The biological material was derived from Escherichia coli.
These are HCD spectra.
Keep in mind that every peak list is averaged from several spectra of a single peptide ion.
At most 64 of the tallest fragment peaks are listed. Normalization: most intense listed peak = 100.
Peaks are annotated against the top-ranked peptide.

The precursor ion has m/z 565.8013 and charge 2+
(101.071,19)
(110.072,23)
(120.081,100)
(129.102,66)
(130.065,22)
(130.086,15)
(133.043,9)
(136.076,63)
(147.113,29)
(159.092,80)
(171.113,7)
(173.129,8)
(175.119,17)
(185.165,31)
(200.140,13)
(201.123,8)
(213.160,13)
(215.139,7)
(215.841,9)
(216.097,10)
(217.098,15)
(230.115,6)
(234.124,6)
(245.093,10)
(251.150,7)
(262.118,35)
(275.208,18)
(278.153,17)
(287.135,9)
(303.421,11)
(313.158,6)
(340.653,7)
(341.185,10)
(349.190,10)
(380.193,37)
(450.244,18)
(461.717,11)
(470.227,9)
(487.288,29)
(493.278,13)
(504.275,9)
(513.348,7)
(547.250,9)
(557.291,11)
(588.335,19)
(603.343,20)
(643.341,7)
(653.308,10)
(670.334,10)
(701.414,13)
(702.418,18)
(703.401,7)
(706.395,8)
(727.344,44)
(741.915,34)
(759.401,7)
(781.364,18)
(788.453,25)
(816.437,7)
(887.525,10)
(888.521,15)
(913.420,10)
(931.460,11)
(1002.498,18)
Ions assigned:
159.092,imm. W
175.119,y1+
200.140,b2+
470.227,b8-NH3++
557.291,precursor-NH3++
588.335,y4+
701.414,y5+
816.437,y6+
931.460,y7+
1002.498,y8+
Matches:
#1 KADDIWNLR (99%)
Molecular formula: C50H79N15O15; Theoretical neutral mass: 1129.5880 Da; Share of listed intensity explained: 17%; Bond coverage: 6 of 8